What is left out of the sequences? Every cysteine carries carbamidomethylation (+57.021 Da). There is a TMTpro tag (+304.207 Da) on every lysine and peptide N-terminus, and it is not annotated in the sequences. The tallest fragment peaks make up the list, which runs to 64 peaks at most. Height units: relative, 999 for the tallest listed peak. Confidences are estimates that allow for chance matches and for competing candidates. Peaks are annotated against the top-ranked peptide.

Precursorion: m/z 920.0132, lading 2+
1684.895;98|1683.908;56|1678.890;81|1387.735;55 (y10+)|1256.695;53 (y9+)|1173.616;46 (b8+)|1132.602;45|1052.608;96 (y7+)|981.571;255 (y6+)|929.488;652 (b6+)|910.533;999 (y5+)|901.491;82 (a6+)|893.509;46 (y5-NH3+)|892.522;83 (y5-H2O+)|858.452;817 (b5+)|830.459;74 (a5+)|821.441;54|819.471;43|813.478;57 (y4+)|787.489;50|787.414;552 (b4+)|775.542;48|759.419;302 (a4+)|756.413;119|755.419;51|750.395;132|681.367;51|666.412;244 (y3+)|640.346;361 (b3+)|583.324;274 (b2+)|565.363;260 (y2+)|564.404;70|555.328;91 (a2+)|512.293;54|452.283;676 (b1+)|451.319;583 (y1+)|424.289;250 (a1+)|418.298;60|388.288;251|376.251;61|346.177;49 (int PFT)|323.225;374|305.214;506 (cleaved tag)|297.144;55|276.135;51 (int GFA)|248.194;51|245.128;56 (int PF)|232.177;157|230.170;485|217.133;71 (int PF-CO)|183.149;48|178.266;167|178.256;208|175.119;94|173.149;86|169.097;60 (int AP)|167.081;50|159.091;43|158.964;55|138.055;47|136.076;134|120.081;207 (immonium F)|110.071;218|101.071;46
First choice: FMGFAAPFTNK [0.99]
PTMs: only the fixed ones
Theoretical neutral mass: 1838.0046 Da
Error: +3.9 ppm
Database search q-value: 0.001
Protein match: Coenzyme Q-binding protein COQ10 homolog B, mitochondrial (Coq10a, E9Q3H6)
Taxon: Mus musculus
Precursor neutral mass: 1838.012 Da

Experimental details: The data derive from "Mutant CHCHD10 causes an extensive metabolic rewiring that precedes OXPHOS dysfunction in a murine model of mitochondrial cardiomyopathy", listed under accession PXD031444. The sample derives from Mus musculus. The sample: material: heart. Peptides were produced with trypsin as the protease. Fragmentation by HCD; spectra measured on Orbitrap Fusion Lumos.